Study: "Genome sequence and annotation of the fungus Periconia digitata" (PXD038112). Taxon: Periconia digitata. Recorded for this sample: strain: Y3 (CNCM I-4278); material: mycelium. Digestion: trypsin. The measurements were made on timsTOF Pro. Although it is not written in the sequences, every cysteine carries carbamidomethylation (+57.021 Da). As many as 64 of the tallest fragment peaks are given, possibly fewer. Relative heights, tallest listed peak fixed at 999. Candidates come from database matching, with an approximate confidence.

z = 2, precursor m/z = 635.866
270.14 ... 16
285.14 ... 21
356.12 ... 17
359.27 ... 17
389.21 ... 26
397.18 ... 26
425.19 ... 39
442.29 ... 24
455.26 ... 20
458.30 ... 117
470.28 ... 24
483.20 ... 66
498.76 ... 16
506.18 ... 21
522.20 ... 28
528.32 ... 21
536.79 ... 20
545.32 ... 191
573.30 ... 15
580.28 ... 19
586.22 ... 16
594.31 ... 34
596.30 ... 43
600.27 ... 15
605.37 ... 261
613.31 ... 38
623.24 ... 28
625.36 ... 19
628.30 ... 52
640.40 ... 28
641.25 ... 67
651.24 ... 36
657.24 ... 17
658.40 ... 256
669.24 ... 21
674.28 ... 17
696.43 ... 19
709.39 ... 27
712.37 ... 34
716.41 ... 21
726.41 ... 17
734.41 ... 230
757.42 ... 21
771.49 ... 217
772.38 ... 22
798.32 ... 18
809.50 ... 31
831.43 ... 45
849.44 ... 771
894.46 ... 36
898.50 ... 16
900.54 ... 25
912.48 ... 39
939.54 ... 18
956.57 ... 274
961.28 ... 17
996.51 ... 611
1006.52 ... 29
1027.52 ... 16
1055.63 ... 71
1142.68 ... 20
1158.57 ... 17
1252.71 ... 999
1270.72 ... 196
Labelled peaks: 359.27 y_3 +VLK, 545.32 y_5 +GE, 658.40 y_6 +I, 771.49 y_7 +I, 956.57 y_9 +GQ, 1055.63 y_10 +V, 528.32 y_10 2+, 1142.68 y_11 +S, 613.31 b_6, 726.41 b_7 +I, 912.48 b_9 +GE, 640.40 y_6-H2O, 939.54 y_9-NH3, 470.28 y_9-NH3 2+, 596.30 b_6-NH3, 709.39 b_7-NH3, 894.46 b_9-H2O, 1270.72 parent
Proposed sequence: QSVGQIIGEVLK 0.99
Elemental formula: C56H99N15O18
Theoretical neutral mass: 1269.7293 Da
Bond coverage: 7 of 11
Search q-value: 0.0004
Protein match: AAA+ ATPase domain-containing protein (PDIGIT_LOCUS14798, A0A9W4XRI9)
Location: 55-66
Taxon: Periconia digitata
Precursor neutral mass: 1269.717 Da
Peptide ends: one end was not made by the enzyme
Order not shown by the fragments: G4-Q5, G8-E9, V10-K12